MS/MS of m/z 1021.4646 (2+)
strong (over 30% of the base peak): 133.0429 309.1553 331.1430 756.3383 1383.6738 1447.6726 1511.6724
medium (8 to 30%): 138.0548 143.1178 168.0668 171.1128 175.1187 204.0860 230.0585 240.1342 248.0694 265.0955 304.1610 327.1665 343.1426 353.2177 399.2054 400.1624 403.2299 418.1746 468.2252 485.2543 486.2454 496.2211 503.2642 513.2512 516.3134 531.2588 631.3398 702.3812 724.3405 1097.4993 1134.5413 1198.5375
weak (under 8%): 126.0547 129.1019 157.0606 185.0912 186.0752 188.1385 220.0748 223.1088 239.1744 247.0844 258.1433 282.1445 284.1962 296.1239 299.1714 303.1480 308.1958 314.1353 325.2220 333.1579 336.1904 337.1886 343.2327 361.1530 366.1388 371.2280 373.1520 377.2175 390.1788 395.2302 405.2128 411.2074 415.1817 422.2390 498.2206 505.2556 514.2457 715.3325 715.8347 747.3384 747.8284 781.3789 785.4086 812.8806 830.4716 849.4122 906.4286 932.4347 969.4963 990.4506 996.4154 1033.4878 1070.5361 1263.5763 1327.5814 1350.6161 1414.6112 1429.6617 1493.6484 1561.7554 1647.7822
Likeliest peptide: GLC[+57.0215]SLPSETTM[+15.9949]M[+15.9949]ADIVER - 99%
Chemical formula: C82H140N22O32S3; Precursor error: -1.0 ppm; Bonds covered: 15 of 17; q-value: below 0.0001; Source protein: Dimethylaniline monooxygenase [N-oxide-forming] 2 (Fmo2, Q8K2I3); Protein positions: 395-412; Taxon: Mus musculus; Observed mass: 2040.915 Da; Residues the ladder does not order: G1-L2, T10-M11
Annotation: 133.0429 imm C(cam), 143.1178 a2, 171.1128 b2, 175.1187 y1, 296.1239 int. PSE-H2O, 303.1480 a3, 304.1610 y2, 314.1353 int. PSE, 331.1430 b3, 343.1426 int. LC[+57.0215]S-H2O, 361.1530 int. LC[+57.0215]S, 390.1788 a4, 400.1624 b4-H2O, 403.2299 y3, 415.1817 int. PSET, 418.1746 b4, 503.2642 a5, 513.2512 b5-H2O, 516.3134 y4, 531.2588 b5, 631.3398 y5, 702.3812 y6, 724.3405 y13-CH4SO++, 747.3384 y13-H2O++, 747.8284 y13-NH3++, 756.3383 y13++, 785.4086 y7-CH4SO, 812.8806 y14++, 849.4122 y7, 1097.4993 y9, 1134.5413 y10-CH4SO, 1198.5375 y10, 1327.5814 y11, 1350.6161 y12-CH4SO, 1414.6112 y12, 1447.6726 y13-CH4SO, 1493.6484 y13-H2O, 1511.6724 y13, 1647.7822 y15-CH4SO

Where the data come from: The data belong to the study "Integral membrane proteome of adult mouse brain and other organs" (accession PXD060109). Sample species: Mus musculus. The sample: genotype: wild type; material: lung; extract: integral membrane fraction (carbonate-extracted); time: adult. Digestion of the proteins employed trypsin.